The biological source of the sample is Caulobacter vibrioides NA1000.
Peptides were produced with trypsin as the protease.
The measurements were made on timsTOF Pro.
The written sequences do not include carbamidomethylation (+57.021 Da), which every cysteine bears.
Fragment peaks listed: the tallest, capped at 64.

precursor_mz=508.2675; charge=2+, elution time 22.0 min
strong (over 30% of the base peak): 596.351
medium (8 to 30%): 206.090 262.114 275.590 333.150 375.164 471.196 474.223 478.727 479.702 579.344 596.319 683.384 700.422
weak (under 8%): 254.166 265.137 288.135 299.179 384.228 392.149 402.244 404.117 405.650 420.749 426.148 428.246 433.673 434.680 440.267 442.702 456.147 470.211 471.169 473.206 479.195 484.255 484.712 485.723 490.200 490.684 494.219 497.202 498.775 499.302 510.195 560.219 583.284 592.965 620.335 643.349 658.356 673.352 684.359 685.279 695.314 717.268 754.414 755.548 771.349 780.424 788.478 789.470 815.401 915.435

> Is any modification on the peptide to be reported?
Negative.

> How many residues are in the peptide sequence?
Residues: 10.

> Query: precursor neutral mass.
1014.520 Da, from (m/z − 1.00728) × 2.

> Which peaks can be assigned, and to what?
y6 at 596.351, y7 at 683.384, b2 at 262.114, b3 at 333.150, y5 at 499.302, y8 at 754.414, y4 at 402.244

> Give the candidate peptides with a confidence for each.
FNASPPVAGR
Probability: 99%
Lower-ranked matches: n/a

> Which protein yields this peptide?
TonB-dependent receptor (CCNA_02910, A0A0H3CBS1), residues 574 to 583.

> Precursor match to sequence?
By calculation the m/z is 508.2696, which means an error of -4.2 ppm.

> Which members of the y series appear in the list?
y4, y5, y6, y7 and y8.

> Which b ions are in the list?
b2 and b3.